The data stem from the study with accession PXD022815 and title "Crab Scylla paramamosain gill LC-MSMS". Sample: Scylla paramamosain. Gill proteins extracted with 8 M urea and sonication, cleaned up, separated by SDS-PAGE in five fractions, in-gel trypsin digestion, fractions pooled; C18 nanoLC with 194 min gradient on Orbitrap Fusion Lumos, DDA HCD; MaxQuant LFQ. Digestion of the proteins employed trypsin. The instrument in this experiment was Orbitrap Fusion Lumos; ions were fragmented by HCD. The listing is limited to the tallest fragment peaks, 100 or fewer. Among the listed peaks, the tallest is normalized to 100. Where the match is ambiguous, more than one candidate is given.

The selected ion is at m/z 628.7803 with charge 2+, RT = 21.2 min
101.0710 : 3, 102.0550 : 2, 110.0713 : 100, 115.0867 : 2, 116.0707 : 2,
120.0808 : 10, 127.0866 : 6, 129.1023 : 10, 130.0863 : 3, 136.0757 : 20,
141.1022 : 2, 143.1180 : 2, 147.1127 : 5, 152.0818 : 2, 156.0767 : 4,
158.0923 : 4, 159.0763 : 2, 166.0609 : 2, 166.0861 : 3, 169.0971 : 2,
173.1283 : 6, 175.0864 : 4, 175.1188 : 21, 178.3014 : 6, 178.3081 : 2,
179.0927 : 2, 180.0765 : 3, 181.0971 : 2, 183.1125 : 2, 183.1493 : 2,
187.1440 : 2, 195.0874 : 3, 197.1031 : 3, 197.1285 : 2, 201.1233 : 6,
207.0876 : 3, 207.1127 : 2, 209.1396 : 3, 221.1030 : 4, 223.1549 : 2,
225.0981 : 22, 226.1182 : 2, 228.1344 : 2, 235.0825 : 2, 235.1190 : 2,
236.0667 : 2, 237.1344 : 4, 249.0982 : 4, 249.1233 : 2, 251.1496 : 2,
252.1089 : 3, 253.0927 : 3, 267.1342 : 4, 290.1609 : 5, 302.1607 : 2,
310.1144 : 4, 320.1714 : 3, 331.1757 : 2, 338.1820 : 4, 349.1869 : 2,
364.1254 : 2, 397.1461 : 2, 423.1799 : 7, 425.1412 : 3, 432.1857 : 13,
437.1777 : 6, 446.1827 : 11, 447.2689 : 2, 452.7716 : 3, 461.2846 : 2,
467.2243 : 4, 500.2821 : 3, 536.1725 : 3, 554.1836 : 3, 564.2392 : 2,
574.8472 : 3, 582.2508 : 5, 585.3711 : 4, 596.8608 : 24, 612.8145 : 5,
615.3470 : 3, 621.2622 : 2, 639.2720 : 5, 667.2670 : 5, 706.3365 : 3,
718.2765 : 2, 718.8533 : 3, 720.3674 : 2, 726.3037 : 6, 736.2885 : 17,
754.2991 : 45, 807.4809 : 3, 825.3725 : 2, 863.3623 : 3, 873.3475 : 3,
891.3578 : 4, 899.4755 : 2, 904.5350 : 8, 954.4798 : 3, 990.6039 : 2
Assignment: HSLEDGDHVTF
Reliability: 0.99
Modified residues: none
Molecular formula: C54H77N15O20
Bond coverage: 9 of 10
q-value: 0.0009
Source protein: Ubiquitin-activating enzyme E1 (O3P69_005129, A0AAW0UA17)
Observed mass: 1255.546 Da
Order not shown by the fragments: H1-S2
Peak identities:
166.0861  y1
267.1342  y2
225.0981  b2
338.1820  b3
467.2243  b4
582.2508  b5
639.2720  b6
754.2991  b7
891.3578  b8
446.1827  b8^2
249.1233  y2-18
207.0876  b2-18
320.1714  b3-18
564.2392  b5-18
621.2622  b6-18
736.2885  b7-18
873.3475  b8-18
437.1777  b8-18^2
197.1031  a2
726.3037  a7
863.3623  a8
173.1283  SL-28 internal
183.1125  SL-18 internal
201.1233  SL internal
209.1396  HV-28 internal
237.1344  HV internal
253.0927  DH internal
310.1144  GDH internal
425.1412  DGDH internal
102.0550  imm E
110.0713  imm H
120.0808  imm F